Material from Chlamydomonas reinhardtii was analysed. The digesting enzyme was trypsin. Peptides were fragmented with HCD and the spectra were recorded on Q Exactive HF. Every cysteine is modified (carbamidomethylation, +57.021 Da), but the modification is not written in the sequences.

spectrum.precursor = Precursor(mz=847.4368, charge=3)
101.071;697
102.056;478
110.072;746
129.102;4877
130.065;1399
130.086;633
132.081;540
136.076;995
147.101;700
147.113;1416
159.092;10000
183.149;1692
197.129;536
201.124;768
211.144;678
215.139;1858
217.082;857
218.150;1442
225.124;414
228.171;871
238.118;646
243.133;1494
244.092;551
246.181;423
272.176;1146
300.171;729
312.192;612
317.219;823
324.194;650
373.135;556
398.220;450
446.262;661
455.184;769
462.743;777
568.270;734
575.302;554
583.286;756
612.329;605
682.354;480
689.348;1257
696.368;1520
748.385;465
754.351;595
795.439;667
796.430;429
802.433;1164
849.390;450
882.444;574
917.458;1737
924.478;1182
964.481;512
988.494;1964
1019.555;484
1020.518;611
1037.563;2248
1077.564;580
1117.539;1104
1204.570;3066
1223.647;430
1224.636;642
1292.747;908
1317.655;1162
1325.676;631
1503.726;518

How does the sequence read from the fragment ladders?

Since the precursor at m/z 847.4368 has charge 3+, its neutral mass is 2539.289 Da.

y series (read from the C-terminus; start 19.018, water plus a proton):
y1 147.113: +128.095 = K
y2 218.150: +71.037 = A
y3 317.219: +99.069 = V
y4 446.262: +129.043 = E
y5 575.302: +129.040 = E
y6 689.348: +114.046 = N
y7 802.433: +113.085 = L/I
y8 917.458: +115.025 = D
y9 988.494: +71.036 = A
y10 1117.539: +129.045 = E
y11 1204.570: +87.031 = S
y12 1317.655: +113.085 = L/I
y13 1503.726: +186.071 = W
Subtracting the last y ion from MH+: 1036.57 = an open gap

b series, read from the N-terminus, beginning at a proton (1.007):
b2 243.133: +242.126 = perhaps E + L/I, or K + N (order unknown)
b? 924.478: +681.345 = an open gap
b? 1037.563: +113.085 = L/I
b? 1223.647: +186.084 = W

Sequence with mass gaps: [gap 242.126][gap 681.345]LWLSEADLNEEVAK. Read L as L or I.

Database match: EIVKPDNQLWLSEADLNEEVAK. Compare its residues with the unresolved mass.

242.126: EI, 242.127 by calculation
681.345: VKPDNQ, 681.345 by calculation
The whole peptide comes to 2539.281 Da, against 2539.289 measured.

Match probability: 99%
Ion assignments: 101.07 = Imm-Q, 102.06 = a(1)+, 129.10 = y(1)-H2O+, 130.09 = y(1)-NH3+, 147.11 = y(1)+, 159.09 = Imm-W, 201.12 = y(2)-NH3+, 215.14 = a(2)+, 217.08 = internal SE, 218.15 = y(2)+, 225.12 = b(2)-H2O+, 228.17 = internal VK, 243.13 = b(2)+, 244.09 = internal NE, 272.18 = internal LW-CO, 300.17 = internal LW, 317.22 = y(3)+, 324.19 = b(3)-H2O+, 373.14 = internal NEE, 446.26 = y(4)+, 462.74 = b(8)++, 568.27 = internal PDNQL, 575.30 = y(5)+, 612.33 = b(10)++, 689.35 = y(6)+, 754.35 = internal PDNQLW, 802.43 = y(7)+, 917.46 = y(8)+, 924.48 = b(8)+, 988.49 = y(9)+, 1019.56 = b(9)-H2O+, 1037.56 = b(9)+, 1117.54 = y(10)+, 1204.57 = y(11)+, 1223.65 = b(10)+, 1317.66 = y(12)+, 1503.73 = y(13)+